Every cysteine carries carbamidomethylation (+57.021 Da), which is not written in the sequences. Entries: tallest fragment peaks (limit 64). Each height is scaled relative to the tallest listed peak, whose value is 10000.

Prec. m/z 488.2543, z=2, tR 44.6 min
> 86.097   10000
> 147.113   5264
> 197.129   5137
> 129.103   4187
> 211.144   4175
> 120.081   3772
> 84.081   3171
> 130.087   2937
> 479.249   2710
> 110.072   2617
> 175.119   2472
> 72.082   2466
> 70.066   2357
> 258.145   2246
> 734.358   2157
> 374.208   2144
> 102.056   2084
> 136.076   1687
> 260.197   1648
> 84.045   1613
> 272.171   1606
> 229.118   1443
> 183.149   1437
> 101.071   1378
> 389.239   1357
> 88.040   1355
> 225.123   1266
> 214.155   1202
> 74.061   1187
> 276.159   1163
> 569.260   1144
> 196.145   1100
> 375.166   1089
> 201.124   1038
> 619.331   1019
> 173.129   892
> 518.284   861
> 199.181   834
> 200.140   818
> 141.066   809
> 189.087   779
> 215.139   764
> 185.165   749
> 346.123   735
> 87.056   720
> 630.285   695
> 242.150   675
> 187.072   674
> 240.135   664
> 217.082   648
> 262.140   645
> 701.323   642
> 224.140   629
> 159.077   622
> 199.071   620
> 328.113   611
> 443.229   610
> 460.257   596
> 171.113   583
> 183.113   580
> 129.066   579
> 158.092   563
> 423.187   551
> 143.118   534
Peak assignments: {"immonium T": 74.061, "immonium E-H2O": 84.045, "immonium K-NH3": 84.081, "immonium L/I": 86.097, "immonium D": 88.040, "a1": 101.071, "immonium E": 102.056, "y1-H2O": 129.103, "y1-NH3": 130.087, "y1": 147.113, "a2": 214.155, "b2-H2O": 224.140, "b2-NH3": 225.123, "b2": 242.150, "y2-H2O": 258.145, "y2": 276.159, "DTE-H2O internal": 328.113, "DTE internal": 346.123, "y3": 389.239, "prec-H2O²⁺": 479.249, "y4": 518.284, "b5-H2O": 569.260, "y5": 619.331, "y6": 734.358}
Ranking: {"QLDTELEK": "99%"}
PTMs: none; Elemental formula: C41H70N10O17; Monoisotopic mass: 974.4920 Da; Precursor error: +2.1 ppm; Cleavages seen: 6 of 7; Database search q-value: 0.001; Protein: t-SNARE coiled-coil homology domain-containing protein (vti-1, O18230); Location: 91-98; Observed mass: 974.494 Da; Residues whose order the peaks leave open: Q1-L2

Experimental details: The study's record names Caenorhabditis elegans and Homo sapiens. Protease: trypsin. Note that the data were acquired on Q Exactive HF with HCD fragmentation.